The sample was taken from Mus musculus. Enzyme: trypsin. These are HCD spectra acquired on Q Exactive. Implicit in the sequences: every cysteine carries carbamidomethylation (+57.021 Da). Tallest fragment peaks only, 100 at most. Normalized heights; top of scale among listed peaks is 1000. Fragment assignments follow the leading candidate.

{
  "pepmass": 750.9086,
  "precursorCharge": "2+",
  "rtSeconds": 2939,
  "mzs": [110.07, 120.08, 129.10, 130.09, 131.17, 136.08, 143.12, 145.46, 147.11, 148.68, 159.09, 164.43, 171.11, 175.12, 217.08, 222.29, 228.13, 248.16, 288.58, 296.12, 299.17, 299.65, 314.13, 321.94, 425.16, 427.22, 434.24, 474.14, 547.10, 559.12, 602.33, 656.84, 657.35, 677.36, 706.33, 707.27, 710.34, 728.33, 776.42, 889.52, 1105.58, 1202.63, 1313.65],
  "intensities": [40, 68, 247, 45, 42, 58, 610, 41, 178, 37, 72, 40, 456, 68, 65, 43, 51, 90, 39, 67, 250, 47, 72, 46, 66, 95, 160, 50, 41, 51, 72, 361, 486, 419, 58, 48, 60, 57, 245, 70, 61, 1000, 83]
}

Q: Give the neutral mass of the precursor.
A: Computed: 1499.803 Da. Method: (m/z − 1.00728) × 2.

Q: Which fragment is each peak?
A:
147.11  y1 +K
248.16  y2 +T
434.24  y3 +W
677.36  y6 +GSV
776.42  y7 +V
889.52  y8 +L
1105.58  y10 +SE
1202.63  y11 +P
171.11  b2 +AV
299.17  b3 +Q
129.10  y1-18
130.09  y1-17
602.33  y5-18
1313.65  y12-17
656.84  y12-18^2+
657.35  y12-17^2+
143.12  a2
217.08  int. SE
228.13  int. VQ
296.12  int. PSE-18
314.13  int. PSE
427.22  int. PSEL
159.09  immonium W

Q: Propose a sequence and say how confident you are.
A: AVQPSELVGSVWTK (99%)

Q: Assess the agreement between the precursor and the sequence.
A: Compared with the calculated m/z (750.9065), the error amounts to +2.8 ppm.